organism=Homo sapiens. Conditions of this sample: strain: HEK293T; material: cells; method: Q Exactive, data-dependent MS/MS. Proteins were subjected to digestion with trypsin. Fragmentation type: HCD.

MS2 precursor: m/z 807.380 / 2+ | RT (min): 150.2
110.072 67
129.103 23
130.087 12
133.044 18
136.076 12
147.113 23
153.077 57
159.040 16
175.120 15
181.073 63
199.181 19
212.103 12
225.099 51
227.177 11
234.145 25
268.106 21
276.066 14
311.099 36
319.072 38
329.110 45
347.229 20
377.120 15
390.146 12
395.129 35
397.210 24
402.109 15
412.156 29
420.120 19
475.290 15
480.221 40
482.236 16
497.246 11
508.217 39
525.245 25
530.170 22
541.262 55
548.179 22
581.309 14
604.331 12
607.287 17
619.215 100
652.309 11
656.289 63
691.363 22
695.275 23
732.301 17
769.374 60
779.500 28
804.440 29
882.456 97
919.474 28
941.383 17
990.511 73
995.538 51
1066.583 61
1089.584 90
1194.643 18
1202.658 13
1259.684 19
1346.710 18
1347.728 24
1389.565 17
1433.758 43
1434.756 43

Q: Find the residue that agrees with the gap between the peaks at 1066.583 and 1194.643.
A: The separation is 128.060, consistent with glutamine (Q) at residue mass 128.059.

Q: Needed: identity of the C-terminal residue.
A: That is lysine (K).

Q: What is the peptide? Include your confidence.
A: (+43.01)-DC(+57.02)TQAILLDGSYSK
Posterior probability: 0.99
Close rivals: none

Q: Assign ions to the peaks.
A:
129.103 → y(1)-18
130.087 → y(1)-17
133.044 → imm C(cam)
136.076 → imm Y
147.113 → y(1)
159.040 → b(1)
234.145 → y(2)
319.072 → b(2)
390.146 → int C(+57.02)TQ
397.210 → y(3)
402.109 → b(3)-18
420.120 → b(3)
530.170 → b(4)-18
541.262 → y(5)
548.179 → b(4)
619.215 → b(5)
656.289 → y(6)
732.301 → b(6)
769.374 → y(7)
882.456 → y(8)
995.538 → y(9)
1066.583 → y(10)
1194.643 → y(11)